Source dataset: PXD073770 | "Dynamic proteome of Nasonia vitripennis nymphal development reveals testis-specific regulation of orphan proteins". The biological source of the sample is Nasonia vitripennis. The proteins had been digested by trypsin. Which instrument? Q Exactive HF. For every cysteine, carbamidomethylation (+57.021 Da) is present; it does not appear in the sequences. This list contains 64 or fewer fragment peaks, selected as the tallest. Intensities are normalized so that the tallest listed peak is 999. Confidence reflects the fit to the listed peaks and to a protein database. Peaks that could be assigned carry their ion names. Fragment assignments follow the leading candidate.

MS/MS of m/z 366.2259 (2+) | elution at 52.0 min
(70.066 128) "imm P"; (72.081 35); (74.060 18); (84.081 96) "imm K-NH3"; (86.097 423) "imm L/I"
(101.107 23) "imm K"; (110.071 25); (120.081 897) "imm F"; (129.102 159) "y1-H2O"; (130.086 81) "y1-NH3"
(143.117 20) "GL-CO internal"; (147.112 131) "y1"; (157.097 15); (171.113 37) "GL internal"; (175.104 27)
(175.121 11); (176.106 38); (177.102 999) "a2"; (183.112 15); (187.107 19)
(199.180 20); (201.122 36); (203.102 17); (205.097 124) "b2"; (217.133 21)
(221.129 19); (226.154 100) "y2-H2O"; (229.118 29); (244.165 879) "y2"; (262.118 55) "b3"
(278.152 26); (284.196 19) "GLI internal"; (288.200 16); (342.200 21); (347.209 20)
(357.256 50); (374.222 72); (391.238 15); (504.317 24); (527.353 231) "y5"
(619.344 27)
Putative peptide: GFGLIPK [fair]; alternatively GFGILPK [speculative]
I/L variants: identical fragment masses.
Measured neutral mass: 730.437 Da